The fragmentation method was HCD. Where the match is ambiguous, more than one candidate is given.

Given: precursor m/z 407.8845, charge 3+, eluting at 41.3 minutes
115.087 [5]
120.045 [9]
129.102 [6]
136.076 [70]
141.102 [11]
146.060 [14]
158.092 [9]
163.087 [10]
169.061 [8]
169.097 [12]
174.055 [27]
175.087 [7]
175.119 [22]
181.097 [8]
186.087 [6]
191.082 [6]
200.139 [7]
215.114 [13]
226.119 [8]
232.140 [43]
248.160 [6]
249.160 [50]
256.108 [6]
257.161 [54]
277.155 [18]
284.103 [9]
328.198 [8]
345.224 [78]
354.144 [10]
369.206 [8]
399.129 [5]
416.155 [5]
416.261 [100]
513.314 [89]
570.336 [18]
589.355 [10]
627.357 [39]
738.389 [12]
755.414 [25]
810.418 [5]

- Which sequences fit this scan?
  1. LHSEQNPALGR - confident

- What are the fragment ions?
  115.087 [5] unknown
120.045 [9] unknown
129.102 [6] unknown
136.076 [70] unknown
141.102 [11] int PA-CO
146.060 [14] unknown
158.092 [9] y1-NH3+
163.087 [10] unknown
169.061 [8] unknown
169.097 [12] int PA
174.055 [27] unknown
175.087 [7] unknown
175.119 [22] y1+
181.097 [8] unknown
186.087 [6] unknown
191.082 [6] unknown
200.139 [7] unknown
215.114 [13] y2-NH3+
226.119 [8] unknown
232.140 [43] y2+
248.160 [6] unknown
249.160 [50] unknown
256.108 [6] unknown
257.161 [54] y5++
277.155 [18] unknown
284.103 [9] unknown
328.198 [8] y3-NH3+
345.224 [78] y3+
354.144 [10] unknown
369.206 [8] unknown
399.129 [5] unknown
416.155 [5] unknown
416.261 [100] y4+
513.314 [89] y5+
570.336 [18] unknown
589.355 [10] unknown
627.357 [39] y6+
738.389 [12] y7-NH3+
755.414 [25] y7+
810.418 [5] unknown

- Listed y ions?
  y1, y2, y3, y4, y5, y6 and y7.

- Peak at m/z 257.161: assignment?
  The signal at m/z 257.161 corresponds to y5++, namely the last 5 residues (PALGR), charge 2+.

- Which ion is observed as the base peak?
  m/z 416.261 = y4+; the last 4 residues (ALGR), charge 1+.

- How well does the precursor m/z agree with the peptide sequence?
  Error in ppm: +4.5 (calculated m/z 407.8827).